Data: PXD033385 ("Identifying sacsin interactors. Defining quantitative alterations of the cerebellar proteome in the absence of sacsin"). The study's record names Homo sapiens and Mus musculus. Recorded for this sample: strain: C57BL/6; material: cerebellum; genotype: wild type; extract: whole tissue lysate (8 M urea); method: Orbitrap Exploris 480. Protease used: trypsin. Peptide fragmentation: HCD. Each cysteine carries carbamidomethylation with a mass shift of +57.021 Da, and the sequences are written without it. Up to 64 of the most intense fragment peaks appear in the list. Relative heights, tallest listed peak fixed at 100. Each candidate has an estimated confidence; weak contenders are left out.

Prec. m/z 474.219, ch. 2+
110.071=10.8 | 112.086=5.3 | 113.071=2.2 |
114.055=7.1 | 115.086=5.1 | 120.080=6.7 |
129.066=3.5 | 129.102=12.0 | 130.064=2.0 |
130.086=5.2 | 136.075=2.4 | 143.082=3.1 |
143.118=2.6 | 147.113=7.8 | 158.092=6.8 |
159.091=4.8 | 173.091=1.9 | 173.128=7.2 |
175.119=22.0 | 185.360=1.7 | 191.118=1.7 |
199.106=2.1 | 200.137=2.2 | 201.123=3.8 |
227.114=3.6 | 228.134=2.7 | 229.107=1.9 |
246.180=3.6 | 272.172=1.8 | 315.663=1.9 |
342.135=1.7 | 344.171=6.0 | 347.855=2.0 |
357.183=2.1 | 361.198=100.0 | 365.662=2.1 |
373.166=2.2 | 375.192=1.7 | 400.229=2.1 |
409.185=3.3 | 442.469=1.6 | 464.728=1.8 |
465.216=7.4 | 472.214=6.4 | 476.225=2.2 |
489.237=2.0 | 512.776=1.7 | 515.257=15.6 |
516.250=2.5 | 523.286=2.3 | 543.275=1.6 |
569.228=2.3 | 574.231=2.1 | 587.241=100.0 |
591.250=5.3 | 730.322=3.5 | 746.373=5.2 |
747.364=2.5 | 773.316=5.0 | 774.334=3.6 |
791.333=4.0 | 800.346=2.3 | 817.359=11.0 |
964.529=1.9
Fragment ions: y1 175.119; y2 361.198; y3 476.225; y4 591.250; b2 228.134; b3 357.183; b6 773.316; y1-NH3 158.092; y2-NH3 344.171; y4-NH3 574.231; b5-H2O 569.228; a2 200.137; prec-H2O++ 465.216; Imm-R-NH3 112.086; Imm-W 159.091
Peptide call: QVEDDWR
Confidence: fairly confident, 90%
Modifications: none; Intensity explained: 38%; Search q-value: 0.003; Precursor neutral mass: 946.423 Da